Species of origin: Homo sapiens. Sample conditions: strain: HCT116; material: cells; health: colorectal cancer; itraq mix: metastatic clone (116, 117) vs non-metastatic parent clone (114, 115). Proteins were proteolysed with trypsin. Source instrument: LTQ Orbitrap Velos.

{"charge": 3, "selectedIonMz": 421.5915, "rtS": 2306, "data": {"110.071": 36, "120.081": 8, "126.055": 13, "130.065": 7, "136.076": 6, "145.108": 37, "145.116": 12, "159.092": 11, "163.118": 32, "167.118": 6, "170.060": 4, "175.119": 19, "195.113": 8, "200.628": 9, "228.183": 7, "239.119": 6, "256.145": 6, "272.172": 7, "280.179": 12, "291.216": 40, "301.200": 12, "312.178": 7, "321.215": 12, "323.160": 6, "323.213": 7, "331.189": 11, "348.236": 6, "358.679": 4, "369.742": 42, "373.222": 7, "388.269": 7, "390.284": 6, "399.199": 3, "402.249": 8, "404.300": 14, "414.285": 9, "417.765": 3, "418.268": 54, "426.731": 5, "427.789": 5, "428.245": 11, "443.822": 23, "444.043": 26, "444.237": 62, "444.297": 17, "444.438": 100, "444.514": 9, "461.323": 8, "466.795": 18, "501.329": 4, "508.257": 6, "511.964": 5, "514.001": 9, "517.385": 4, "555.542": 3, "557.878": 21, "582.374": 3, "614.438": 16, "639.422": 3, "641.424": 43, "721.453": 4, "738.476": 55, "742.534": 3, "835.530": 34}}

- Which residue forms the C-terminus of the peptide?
  Arginine [R].

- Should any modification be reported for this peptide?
  Yes. To be listed: an iTRAQ 4-plex tag on the N-terminus and an iTRAQ 4-plex tag on K6.

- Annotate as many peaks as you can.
  m/z 159.092: immonium W
m/z 175.119: y1
m/z 272.172: y2
m/z 321.215: y4++
m/z 331.189: b1
m/z 369.742: y5++
m/z 418.268: y6++
m/z 428.245: b2
m/z 466.795: y7++
m/z 641.424: y4
m/z 721.453: y5-NH3
m/z 738.476: y5
m/z 835.530: y6

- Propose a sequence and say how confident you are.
  [iTRAQ4plex]-WPPPPK[iTRAQ4plex]PR (99%)